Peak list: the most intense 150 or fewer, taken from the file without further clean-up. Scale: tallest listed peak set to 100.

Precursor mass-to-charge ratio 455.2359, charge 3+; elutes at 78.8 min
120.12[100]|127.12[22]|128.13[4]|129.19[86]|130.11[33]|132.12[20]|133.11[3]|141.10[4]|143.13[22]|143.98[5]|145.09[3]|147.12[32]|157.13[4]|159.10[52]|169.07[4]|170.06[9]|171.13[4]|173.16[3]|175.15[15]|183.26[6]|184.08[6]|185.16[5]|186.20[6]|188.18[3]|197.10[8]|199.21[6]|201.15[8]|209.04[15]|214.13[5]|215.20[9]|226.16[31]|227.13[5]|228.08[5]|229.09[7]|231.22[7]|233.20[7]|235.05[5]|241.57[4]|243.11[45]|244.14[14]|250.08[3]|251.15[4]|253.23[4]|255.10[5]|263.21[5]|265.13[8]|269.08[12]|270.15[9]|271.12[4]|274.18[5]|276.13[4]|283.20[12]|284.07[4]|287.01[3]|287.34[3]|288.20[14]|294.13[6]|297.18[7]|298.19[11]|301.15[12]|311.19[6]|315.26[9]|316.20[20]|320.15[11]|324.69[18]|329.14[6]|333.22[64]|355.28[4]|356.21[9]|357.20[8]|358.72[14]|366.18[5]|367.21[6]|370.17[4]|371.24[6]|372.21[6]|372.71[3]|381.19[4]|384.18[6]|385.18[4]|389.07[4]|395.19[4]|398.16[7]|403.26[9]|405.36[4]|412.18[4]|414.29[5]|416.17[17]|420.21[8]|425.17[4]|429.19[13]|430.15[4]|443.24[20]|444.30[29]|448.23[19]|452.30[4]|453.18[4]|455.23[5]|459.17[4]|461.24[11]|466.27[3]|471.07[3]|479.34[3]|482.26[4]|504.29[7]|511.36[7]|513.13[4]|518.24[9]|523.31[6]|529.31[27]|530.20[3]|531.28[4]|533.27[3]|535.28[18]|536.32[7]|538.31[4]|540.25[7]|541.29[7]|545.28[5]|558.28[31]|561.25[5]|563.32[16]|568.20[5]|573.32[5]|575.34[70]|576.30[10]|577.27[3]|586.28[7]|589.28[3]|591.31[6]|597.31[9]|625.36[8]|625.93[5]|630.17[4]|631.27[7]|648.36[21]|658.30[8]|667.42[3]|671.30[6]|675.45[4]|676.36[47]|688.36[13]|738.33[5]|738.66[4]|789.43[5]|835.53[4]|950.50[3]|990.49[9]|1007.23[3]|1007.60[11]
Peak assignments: imm F = 120.12 | y1-H2O+ = 129.19 | y1+ = 147.12 | imm W = 159.10 | a2+ = 201.15 | b2+ = 229.09 | b5++ = 265.13 | y4++ = 288.20 | y2-H2O+ = 315.26 | y2-NH3+ = 316.20 | y2+ = 333.22 | b4+ = 414.29 | y3-H2O+ or b8-H2O++ = 443.24 | y3-NH3+ = 444.30 | y3+ = 461.24 | b5+ = 529.31 | b5+ 13C = 530.20 | y4-NH3+ = 558.28 | y4+ = 575.34 | y4+ 13C = 576.30 | b6+ = 676.36 | y5+ = 688.36 | b7+ = 789.43 | y6+ = 835.53 | y7+ = 950.50 | y8-NH3+ = 990.49 | y8+ = 1007.60
Proposed peptides: {"LDKGDFLNQWK": 0.99}
Modified residues: none
Precursor mass error: -5.4 ppm
Share of listed intensity explained: 43%
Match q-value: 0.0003
Taxon: Prymnesium parvum

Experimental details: In terms of species, the sample is from Prymnesium parvum. Digestion enzyme: trypsin. Instrument = Orbitrap Fusion; fragmentation = HCD. Fragment masses are of low resolution, good to about 0.5 m/z.